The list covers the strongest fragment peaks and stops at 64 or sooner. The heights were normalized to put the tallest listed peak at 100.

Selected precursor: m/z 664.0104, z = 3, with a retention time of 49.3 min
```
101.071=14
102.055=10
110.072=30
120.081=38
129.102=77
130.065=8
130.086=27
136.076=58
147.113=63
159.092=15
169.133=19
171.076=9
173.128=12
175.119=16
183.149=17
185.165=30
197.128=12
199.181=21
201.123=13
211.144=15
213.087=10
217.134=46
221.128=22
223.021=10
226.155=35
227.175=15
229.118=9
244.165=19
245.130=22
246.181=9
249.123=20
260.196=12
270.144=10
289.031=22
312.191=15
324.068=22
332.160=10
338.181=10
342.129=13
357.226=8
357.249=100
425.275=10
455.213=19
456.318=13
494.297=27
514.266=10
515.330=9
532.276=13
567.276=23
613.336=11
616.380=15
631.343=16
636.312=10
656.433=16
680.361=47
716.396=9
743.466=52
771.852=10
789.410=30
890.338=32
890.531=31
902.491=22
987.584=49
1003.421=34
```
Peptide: TC[Cysteinyl]PKPDELPFSTVVPLK [strong, 90%]
Bonds covered: 10 of 16 | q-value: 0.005 | Observed mass: 1989.009 Da | Residues the ladder does not order: T1-C2, P3-E7, T12-V13
Interpreted peaks:
mz,ion
102.055,imm(E)
120.081,imm(F)
129.102,y1-H2O
130.086,y1-NH3
147.113,y1
260.196,y2
324.068,b2
332.160,internal-PFS
342.129,internal-PDE
357.249,y3
455.213,internal-PDEL
456.318,y4
494.297,y9 2+
532.276,internal-PFSTV
567.276,internal-PKPDE
631.343,internal-PFSTVV
656.433,y6
680.361,internal-PKPDEL
743.466,y7
890.338,b7
890.531,y8
987.584,y9
1003.421,b8

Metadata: Digest: trypsin. Instrument = Q Exactive HF-X.